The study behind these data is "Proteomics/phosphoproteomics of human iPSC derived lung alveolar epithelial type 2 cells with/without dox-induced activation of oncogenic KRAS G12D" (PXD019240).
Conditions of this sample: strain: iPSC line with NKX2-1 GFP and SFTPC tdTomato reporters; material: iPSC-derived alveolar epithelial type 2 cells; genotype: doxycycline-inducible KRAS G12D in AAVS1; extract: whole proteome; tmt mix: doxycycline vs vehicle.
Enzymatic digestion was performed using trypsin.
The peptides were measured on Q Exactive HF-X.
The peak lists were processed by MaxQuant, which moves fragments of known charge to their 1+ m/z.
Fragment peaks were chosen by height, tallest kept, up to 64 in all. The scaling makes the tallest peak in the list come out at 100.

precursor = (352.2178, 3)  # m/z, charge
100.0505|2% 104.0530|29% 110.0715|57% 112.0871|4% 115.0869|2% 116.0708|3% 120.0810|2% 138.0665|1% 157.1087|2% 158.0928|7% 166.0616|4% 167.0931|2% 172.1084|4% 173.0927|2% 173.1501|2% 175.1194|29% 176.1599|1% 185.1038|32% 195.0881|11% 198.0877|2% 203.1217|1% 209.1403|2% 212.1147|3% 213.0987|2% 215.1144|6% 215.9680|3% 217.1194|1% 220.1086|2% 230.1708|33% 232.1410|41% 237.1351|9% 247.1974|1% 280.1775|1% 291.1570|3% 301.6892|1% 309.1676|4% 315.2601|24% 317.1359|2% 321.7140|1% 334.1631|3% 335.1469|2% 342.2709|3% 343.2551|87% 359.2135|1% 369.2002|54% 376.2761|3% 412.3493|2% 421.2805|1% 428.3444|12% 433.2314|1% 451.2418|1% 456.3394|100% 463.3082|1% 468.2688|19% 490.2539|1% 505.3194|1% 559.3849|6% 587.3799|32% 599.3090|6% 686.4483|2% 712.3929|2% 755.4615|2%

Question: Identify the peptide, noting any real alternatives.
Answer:
#1 [+229.1629]-LLMVHGR (firm, 99%)

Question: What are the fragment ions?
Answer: y1 = 175.12 | y2 = 232.14 | y3 = 369.20 | y3^2 = 185.10 | y4 = 468.27 | y5 = 599.31 | y6 = 712.39 | b1 = 343.26 | b2 = 456.34 | b3 = 587.38 | b4 = 686.45 | y1-18 = 157.11 | y1-17 = 158.09 | y2-17 = 215.11 | y4-17 = 451.24 | a1 = 315.26 | a2 = 428.34 | a3 = 559.38 | internal HG-28 = 167.09 | internal HG = 195.09 | internal VH-28 = 209.14 | internal VH = 237.14 | imm. M = 104.05 | imm. H = 110.07 | imm. R-17 = 112.09 | whole tag = 230.17

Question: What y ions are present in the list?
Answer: y1, y2, y3, y4, y5 and y6.

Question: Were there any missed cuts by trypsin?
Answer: No.